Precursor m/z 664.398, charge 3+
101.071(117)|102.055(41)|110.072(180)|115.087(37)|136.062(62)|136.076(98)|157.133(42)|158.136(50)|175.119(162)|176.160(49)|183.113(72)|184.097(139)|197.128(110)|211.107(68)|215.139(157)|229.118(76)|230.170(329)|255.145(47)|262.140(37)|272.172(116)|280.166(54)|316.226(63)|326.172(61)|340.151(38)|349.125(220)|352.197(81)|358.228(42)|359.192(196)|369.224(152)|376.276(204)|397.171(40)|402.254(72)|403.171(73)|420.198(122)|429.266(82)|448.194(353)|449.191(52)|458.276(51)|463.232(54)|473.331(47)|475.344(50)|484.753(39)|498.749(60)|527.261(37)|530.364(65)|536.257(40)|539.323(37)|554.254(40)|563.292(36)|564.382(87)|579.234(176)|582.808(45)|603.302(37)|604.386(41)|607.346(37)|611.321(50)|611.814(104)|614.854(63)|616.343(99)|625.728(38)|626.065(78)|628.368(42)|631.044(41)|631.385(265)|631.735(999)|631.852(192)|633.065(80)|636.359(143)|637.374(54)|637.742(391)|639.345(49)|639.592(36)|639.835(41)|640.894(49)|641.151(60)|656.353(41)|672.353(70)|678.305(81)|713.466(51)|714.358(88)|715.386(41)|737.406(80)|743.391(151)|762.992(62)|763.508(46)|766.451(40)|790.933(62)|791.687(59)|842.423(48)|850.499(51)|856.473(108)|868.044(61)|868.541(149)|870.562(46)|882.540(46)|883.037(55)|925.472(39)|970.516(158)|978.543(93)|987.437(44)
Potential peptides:
  (tmt)-K(tmt)K(tmt)NS(ph)LNAVPPR 99%
Formula: C77[13C]12H155N21[15N]3O24P
Calculated monoisotopic mass: 1990.1697 Da
Explained intensity: 23%
Protein: FYN-binding protein 1 (Fyb1, O35601)
Precursor neutral mass: 1990.172 Da
Fragment assignments:
m/z 175.119: y1
m/z 272.172: y2
m/z 369.224: y3
m/z 539.323: y5
m/z 766.451: y7
m/z 255.145: y2-NH3
m/z 352.197: y3-NH3
m/z 564.382: b4-H3PO4++
m/z 713.466: b7-H3PO4++
m/z 762.992: b8-H3PO4++
m/z 631.735: parent-H3PO4+++
m/z 230.170: whole tag

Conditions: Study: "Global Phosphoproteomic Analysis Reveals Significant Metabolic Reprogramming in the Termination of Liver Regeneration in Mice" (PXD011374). Species of origin: Mus musculus. Liver lysed in 8 M urea, reduced, alkylated and trypsin-digested. Peptides TMT-labelled and pooled, fractionated by high-pH reverse-phase HPLC into 12 fractions, IMAC phosphopeptide enrichment, then LC-MS/MS on a Q Exactive Plus. Recorded for this sample: material: liver; extract: phosphopeptides (IMAC enrichment). Enzymatic digestion was performed using trypsin. Instrument and fragmentation method: Q Exactive Plus, HCD.